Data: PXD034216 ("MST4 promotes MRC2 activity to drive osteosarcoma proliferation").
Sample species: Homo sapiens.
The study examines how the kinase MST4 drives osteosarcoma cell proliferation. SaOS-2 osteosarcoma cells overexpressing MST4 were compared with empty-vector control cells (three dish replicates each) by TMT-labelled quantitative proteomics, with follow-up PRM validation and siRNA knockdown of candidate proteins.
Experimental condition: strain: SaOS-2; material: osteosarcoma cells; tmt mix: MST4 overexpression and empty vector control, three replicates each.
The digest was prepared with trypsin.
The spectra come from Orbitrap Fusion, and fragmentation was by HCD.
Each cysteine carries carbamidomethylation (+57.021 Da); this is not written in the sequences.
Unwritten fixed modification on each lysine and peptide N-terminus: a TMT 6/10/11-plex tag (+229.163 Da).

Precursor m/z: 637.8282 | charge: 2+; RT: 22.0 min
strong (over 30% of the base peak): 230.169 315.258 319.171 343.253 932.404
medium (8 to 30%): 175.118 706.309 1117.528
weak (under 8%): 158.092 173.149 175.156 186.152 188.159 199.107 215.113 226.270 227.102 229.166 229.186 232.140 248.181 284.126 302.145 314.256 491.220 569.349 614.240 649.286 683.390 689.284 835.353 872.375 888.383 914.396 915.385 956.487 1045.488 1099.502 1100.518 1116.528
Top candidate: IPEGGTGDSGR
Assignment confidence: confident, 99%
Other contenders: none in contention
PTMs: only the fixed ones
Elemental formula: C49[13C]4H88N15[15N]O20
Explained intensity: 87%
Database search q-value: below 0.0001
Source protein: Kinesin-like protein KIF16B (KIF16B, Q96L93)
Protein's organism: Homo sapiens
Order not shown by the fragments: G7-D8
Fragment annotation: [(175.118, "y1"), (232.140, "y2"), (319.171, "y3"), (491.220, "y5"), (649.286, "y7"), (706.309, "y8"), (835.353, "y9"), (932.404, "y10"), (343.253, "b1"), (569.349, "b3"), (683.390, "b5"), (956.487, "b8"), (158.092, "y1-17"), (215.113, "y2-17"), (302.145, "y3-17"), (689.284, "y8-17"), (914.396, "y10-18"), (915.385, "y10-17"), (315.258, "a1"), (199.107, "internal PE-28"), (227.102, "internal PE"), (284.126, "internal PEG"), (230.169, "cleaved tag")]